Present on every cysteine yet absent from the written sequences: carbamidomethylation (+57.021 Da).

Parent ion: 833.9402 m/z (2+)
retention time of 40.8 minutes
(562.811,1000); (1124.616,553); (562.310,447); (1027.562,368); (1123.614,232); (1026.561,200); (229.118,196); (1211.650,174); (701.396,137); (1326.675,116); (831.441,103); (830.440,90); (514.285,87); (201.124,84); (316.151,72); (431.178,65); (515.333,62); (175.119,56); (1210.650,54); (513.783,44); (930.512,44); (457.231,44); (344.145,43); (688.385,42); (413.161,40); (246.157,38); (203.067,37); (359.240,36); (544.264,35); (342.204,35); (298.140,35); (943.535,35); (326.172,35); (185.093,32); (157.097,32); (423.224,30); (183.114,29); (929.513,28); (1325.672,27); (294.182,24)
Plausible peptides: unidentified
Measured neutral mass: 1665.866 Da

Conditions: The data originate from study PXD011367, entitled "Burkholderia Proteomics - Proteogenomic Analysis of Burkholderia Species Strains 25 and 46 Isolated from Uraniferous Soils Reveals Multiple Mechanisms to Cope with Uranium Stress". Sample: Burkholderia sp. H5.7(2011). Recorded for this sample: strain: SRS-46; genome: SAMN08567954; material: cells; treatment: untreated (no uranium); dose: 0 µM uranium; time: 1 day; medium: 4 M medium with 0.04% yeast extract. Protein digestion was performed with trypsin. Acquisition instrument: Q Exactive.